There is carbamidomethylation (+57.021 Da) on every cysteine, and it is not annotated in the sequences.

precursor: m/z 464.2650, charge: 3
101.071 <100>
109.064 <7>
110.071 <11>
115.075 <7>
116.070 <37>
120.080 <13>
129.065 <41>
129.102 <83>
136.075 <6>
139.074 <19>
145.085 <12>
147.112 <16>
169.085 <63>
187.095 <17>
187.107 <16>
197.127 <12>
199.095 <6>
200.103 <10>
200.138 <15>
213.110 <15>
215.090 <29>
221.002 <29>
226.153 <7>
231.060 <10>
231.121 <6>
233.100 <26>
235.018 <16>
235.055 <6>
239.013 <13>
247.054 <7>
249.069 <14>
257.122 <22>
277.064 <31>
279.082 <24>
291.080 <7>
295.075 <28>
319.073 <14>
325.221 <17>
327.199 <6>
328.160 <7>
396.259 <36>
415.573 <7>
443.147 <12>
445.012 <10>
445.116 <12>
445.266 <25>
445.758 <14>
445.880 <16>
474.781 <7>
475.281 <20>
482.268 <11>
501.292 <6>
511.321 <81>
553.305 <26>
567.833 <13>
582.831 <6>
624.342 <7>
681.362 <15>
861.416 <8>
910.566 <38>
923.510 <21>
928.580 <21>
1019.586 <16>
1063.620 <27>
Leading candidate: GAQAPKGAQAPVKAP
How sure: confident
Modified residues: none | Molecular formula: C61H103N19O18 | Calculated monoisotopic mass: 1389.7728 Da | Bond coverage: 8 of 14 | Order not fixed by the main ion series: G1-A2, P5-K6, G7-A8, Q9-A10, P11-K13
Ions assigned: a(2) 101.071, y(1) 116.070, b(2) 129.065, y(2) 187.107, b(3) 257.122, internal-PVK 325.221, b(4) 328.160, y(4)-H2O 396.259, internal-PKGAQ 482.268, y(5) 511.321, b(6) 553.305, y(12)^2 567.833, b(8) 681.362, y(11) 1063.620

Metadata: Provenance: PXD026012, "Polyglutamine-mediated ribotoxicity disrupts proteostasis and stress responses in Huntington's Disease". Species listed for the study: Homo sapiens and Mus musculus. Conditions of this sample: method: HCD, Orbitrap MS/MS peak list (MaxQuant). Digestion enzyme: trypsin. Fragments with a clear isotope pattern were recalculated as singly charged ions.